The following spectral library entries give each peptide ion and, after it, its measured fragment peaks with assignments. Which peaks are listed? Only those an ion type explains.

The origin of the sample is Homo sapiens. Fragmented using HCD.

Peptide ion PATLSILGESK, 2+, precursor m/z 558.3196
129.103	100	y(1)-H2O
141.102	60	a(2)
147.113	24	y(1)
169.097	65	b(2)
173.129	36	internal LS-CO
187.144	17	internal TL-CO
201.124	30	internal LS
215.138	16	internal TL
234.145	37	y(2)
270.145	44	b(3)
420.210	33	y(4)
470.262	17	b(5)
533.295	37	y(5)
549.312	30	prec-H2O(2+)
646.380	31	y(6)
733.406	64	y(7)
846.492	34	y(8)
947.543	80	y(9)
1018.579	35	y(10)
Confidence: very strong, 99%

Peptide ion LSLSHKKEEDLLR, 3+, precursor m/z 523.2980
110.071	9	immonium H
173.128	32	a(2)
175.119	13	y(1)
201.123	26	b(2)
225.097	13	internal SH
401.285	21	y(3)
456.592	14	y(11)(3+)
456.925	23	y(11)(3+) 13C
485.601	29	y(12)(3+)
515.798	13	y(8)(2+)
516.309	14	y(4)
584.326	24	y(9)(2+)
627.841	47	y(10)(2+)
645.357	13	y(5)
684.383	48	y(11)(2+)
727.899	97	y(12)(2+)
728.400	100	y(12)(2+) 13C
774.397	22	y(6)
902.490	34	y(7)
1030.591	18	y(8)
Confidence: very strong, 99%

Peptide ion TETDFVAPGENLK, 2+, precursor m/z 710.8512
120.081	18	immonium F
203.103	31	a(2)
213.088	8	b(2)-H2O
217.082	7	internal TD
219.150	6	internal FV-CO
231.098	36	b(2)
235.108	5	internal DF-CO
247.144	4	internal FV
263.103	5	internal DF
284.125	10	internal PGE
314.135	4	b(3)-H2O
332.145	5	b(3)
346.141	5	internal TDF-H2O
357.214	4	y(3)-NH3
364.151	11	internal TDF
374.241	12	y(3)
398.168	12	internal PGEN
429.164	9	b(4)-H2O
447.177	7	b(4)
503.283	4	y(4)
511.252	17	internal PGENL
560.306	8	y(5)
576.231	7	b(5)-H2O
639.351	9	y(6)-H2O
640.337	9	y(6)-NH3
657.359	100	y(6)
728.396	65	y(7)
827.464	19	y(8)
974.533	10	y(9)
1089.559	5	y(10)
1190.608	6	y(11)
Confidence: very strong, 99%

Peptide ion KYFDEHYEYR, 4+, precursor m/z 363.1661
110.071	25	immonium H
120.081	100	immonium F
136.076	39	immonium Y
158.092	5	y(1)-NH3
175.119	15	y(1)
239.113	6	internal EH-CO
249.098	15	internal EH-H2O
267.108	6	internal EH
275.139	5	b(2)-NH3
292.165	19	b(2)
321.155	5	y(2)-NH3
338.181	38	y(2)
382.136	9	internal DEH
384.177	26	y(5)(2+)
421.221	5	b(3)-H2O
439.234	6	b(3)
439.692	14	y(6)-H2O(2+)
448.699	5	y(6)(2+)
449.210	11	y(3)-H2O
467.224	15	y(3)
497.203	9	y(7)-H2O(2+)
506.212	21	y(7)(2+)
612.276	5	y(4)-H2O
630.287	47	y(4)
767.349	5	y(5)
Confidence: very strong, 99%

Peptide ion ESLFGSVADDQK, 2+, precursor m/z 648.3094
120.081	57	immonium F
129.103	10	y(1)-H2O
147.113	5	y(1)
189.087	5	a(2)
199.071	27	b(2)-H2O
217.082	18	b(2)
233.165	10	internal LF-CO
257.161	6	y(2)-H2O
258.144	15	y(2)-NH3
261.160	4	internal LF
274.118	4	internal FGS-H2O
275.171	21	y(2)
292.128	4	internal FGS
312.155	37	b(3)-H2O
330.166	13	b(3)
390.198	14	y(3)
459.223	7	b(4)-H2O
505.225	14	y(4)
516.244	4	b(5)-H2O
576.263	38	y(5)
675.331	20	y(6)
762.363	25	y(7)
801.371	8	y(8)-H2O
819.383	100	y(8)
966.452	58	y(9)
1079.535	6	y(10)
Confidence: very strong, 99%